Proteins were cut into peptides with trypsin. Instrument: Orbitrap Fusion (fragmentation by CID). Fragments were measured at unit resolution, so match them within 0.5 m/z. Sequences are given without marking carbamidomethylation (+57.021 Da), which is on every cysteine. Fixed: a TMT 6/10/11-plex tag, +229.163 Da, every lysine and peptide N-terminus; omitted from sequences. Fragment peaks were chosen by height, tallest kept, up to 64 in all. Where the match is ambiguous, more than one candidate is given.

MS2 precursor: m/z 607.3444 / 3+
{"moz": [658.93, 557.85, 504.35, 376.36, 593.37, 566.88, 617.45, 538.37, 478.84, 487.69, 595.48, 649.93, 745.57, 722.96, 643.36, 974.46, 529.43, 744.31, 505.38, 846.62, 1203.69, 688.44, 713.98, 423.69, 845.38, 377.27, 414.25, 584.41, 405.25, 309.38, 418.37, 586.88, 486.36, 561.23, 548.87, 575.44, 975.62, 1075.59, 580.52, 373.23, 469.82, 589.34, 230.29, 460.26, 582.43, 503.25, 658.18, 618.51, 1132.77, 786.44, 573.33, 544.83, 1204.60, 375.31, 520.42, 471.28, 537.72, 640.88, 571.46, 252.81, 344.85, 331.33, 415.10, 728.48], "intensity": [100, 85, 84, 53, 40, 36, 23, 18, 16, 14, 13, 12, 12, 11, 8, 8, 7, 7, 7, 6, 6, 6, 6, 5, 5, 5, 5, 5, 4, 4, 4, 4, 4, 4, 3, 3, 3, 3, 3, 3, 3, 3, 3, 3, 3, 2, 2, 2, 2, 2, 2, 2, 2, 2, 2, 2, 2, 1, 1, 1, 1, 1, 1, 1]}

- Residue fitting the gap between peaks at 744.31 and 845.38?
  The step is 101.07; threonine (T) has residue mass 101.05 and matches it.

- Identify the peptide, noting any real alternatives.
  #1 TSPQTTETGALQK, firm

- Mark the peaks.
  b11++ at 658.93; b9-H2O++ at 557.85; y2 at 504.35; y1 at 376.36; b10-H2O++ at 593.37; b9++ at 566.88; y3 at 617.45; b8++ at 538.37; b7-H2O++ at 478.84; b7++ at 487.69; b11-H2O++ at 649.93; y5 or y12++ at 745.57; b12++ at 722.96; b4 at 643.36; b7 at 974.46; b5 at 744.31; y2 M+1 at 505.38; y6 at 846.62; b10 at 1203.69; y4 at 688.44; b12-H2O++ at 713.98; b6 at 845.38; y1 M+1 at 377.27; y3++ at 309.38; b2 at 418.37; y2-H2O at 486.36; b8 at 1075.59; y9++ at 589.34; y3 M+1 at 618.51; b9 at 1132.77; b10 M+1 at 1204.60

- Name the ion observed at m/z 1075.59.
  Ion b8 is the peak at m/z 1075.59: the first 8 residues (TSPQTTET), charge 1+.

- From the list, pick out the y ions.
  y1, y2, y3, y4, y6 and y9.

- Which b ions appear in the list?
  b2, b4, b5, b6, b7, b8, b9, b10, b11 and b12.